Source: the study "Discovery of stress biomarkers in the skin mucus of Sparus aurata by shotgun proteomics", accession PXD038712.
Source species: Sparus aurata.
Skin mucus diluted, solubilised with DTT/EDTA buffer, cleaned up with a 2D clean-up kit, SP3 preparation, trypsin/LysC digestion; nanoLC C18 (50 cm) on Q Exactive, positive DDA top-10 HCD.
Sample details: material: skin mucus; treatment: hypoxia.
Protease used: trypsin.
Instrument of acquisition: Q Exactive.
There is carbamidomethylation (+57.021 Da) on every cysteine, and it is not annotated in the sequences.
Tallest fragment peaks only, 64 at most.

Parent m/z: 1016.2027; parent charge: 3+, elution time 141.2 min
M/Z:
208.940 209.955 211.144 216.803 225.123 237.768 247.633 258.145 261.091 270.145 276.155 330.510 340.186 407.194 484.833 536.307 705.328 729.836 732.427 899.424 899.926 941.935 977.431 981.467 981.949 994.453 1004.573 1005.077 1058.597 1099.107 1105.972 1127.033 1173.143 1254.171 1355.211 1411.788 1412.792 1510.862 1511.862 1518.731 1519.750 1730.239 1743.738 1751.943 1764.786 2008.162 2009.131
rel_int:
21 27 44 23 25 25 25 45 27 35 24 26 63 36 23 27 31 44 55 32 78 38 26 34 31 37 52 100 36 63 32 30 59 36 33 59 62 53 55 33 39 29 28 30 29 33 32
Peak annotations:
| m/z | ion |
|---|---|
| 276.155 | y2 |
| 536.307 | y4 |
| 732.427 | y6 |
| 1411.788 | y12 |
| 1510.862 | y13 |
| 2008.162 | y18 |
| 1004.573 | y18²⁺ |
| 211.144 | b2 |
| 340.186 | b3 |
| 258.145 | y2-H2O |
| 1518.731 | b14-H2O |
| 1005.077 | y18²⁺ M+1 |
| 1412.792 | y12 M+1 |
| 1511.862 | y13 M+1 |
Call: PIESNYFGMPLSTVVSPERPIPVFIEK
Assignment confidence: 0.90
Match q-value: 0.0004